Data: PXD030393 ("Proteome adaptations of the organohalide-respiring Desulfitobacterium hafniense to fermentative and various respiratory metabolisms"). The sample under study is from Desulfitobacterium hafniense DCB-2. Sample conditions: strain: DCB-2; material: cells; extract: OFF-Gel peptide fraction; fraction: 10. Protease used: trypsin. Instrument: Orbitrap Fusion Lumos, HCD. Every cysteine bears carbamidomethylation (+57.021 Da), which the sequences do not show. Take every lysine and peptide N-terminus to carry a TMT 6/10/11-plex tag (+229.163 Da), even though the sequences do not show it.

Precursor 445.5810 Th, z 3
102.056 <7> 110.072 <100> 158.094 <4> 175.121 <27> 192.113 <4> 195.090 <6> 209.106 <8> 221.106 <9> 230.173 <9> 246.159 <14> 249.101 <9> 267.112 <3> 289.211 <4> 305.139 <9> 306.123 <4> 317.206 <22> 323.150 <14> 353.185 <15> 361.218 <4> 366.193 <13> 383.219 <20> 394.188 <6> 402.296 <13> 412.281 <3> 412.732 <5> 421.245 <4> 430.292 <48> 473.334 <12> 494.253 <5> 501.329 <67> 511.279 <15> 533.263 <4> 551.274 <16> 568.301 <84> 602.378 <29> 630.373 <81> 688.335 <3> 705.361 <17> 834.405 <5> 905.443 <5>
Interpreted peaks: 102.056 imm E, 110.072 imm H, 158.094 y(1)-17, 175.121 y(1), 192.113 y(3)^2+, 195.090 int(HG), 209.106 int(HA), 230.173 cleaved tag, 246.159 y(2), 249.101 int(EH-18), 267.112 int(EH), 289.211 a(1), 317.206 b(1), 323.150 int(HGQ), 353.185 y(6)^2+, 366.193 y(3)-17, 383.219 y(3), 394.188 int(GQHA), 402.296 a(2), 412.281 b(2)-18, 412.732 b(6)^2+, 430.292 b(2), 473.334 a(3), 494.253 y(4)-17, 501.329 b(3), 511.279 y(4), 551.274 y(5)-17, 568.301 y(5), 602.378 a(4), 630.373 b(4), 688.335 y(6)-17, 705.361 y(6), 834.405 y(7), 905.443 y(8)
Candidate sequences:
1. SLAEHGQHAR (0.99)
Molecular formula: C53[13C]4H92N19[15N]O17
Theoretical neutral mass: 1333.7054 Da
Precursor error: +11.8 ppm
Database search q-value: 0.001
Taxon: Desulfitobacterium hafniense
Residues whose order the peaks leave open: none